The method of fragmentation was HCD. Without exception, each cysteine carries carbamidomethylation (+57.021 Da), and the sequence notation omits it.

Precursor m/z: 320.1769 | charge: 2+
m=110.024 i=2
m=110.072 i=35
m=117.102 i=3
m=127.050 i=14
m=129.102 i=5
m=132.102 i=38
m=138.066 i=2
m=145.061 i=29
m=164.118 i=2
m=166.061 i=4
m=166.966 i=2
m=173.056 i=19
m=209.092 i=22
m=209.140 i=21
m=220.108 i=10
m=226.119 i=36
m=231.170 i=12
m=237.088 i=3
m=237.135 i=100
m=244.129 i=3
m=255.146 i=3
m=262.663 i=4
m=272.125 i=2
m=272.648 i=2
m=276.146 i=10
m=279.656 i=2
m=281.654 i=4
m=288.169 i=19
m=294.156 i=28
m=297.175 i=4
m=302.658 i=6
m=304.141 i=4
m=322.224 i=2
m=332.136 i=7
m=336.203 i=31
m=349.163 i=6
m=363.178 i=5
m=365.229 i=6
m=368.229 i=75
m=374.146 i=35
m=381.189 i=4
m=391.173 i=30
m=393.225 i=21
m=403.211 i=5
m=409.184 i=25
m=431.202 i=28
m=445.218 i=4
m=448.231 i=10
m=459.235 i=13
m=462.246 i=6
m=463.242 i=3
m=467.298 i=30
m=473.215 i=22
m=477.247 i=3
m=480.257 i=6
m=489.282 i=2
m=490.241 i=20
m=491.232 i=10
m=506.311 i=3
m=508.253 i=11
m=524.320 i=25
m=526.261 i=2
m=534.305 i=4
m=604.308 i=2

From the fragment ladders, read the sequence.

The neutral mass of the precursor (m/z 320.1769, 2+) is 638.339 Da.

y ladder (C-terminus first), start = water + proton (19.018):
y1 132.102: +113.084 = L/I
y2 231.170: +99.068 = V
y3 368.229: +137.059 = H
y4 467.298: +99.069 = V
y5 524.320: +57.022 = G
Delta (MH+ - last y): 115.03 = D

We read the b series from the N-terminus, starting from a proton (1.007):
b2 173.056: +172.049 = a gap (could be D + G, in either order)
b3 272.125: +99.069 = V
b4 409.184: +137.059 = H
b5 508.253: +99.069 = V
Step from the last b ion to MH+ less water: 113.08 = L/I

The matched peptide reads DGVHVL and has a calculated mass of 638.339 Da. The mass differences alone cannot distinguish L from I.

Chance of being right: 95%
Fragment annotation: 110.07 = immonium H, 132.10 = y1, 145.06 = a2, 173.06 = b2, 231.17 = y2, 244.13 = a3, 262.66 = y5(2+), 272.13 = b3, 294.16 = internal GVH, 336.20 = internal VHV, 368.23 = y3, 381.19 = a4, 391.17 = b4-H2O, 393.23 = internal GVHV, 409.18 = b4, 467.30 = y4, 480.26 = a5, 490.24 = b5-H2O, 508.25 = b5, 524.32 = y5